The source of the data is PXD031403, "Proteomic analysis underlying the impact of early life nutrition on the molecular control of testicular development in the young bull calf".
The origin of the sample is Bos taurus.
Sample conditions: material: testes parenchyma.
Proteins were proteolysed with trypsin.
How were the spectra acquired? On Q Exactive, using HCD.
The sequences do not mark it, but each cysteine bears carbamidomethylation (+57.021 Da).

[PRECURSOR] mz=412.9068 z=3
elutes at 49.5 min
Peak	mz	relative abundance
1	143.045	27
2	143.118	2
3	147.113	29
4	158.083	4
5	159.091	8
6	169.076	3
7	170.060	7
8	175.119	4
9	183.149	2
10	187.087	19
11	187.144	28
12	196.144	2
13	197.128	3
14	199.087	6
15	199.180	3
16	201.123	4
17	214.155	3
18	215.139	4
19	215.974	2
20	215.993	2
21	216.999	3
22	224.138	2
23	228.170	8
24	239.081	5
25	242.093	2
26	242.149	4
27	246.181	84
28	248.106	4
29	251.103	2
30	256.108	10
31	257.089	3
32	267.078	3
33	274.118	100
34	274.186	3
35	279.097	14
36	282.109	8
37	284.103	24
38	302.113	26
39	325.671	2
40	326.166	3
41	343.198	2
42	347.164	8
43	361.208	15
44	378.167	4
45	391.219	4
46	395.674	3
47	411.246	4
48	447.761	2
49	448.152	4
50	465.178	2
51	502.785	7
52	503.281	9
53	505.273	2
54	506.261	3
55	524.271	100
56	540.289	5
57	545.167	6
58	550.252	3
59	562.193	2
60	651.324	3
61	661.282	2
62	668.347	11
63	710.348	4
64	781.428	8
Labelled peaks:
y1 +R	175.12
y2 +V	274.19
y3 +H	411.25
y4 +E	540.29
y5 +Q	668.35
y6 +I	781.43
y6^2+	391.22
y7^2+ +L	447.76
b2 +TL	215.14
b3 +Q	343.20
y5-NH3	651.32
y5-H2O^2+	325.67
y8-H2O^2+	502.79
y8-NH3^2+	503.28
b2-H2O	197.13
a2	187.14
Sequences that fit: {"TLQLIQEHVR": "90%"}
Chemical formula: C54H93N17O16; Monoisotopic mass: 1235.6986 Da; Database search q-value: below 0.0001; Species: Bos taurus; Order not fixed by the main ion series: T1-L2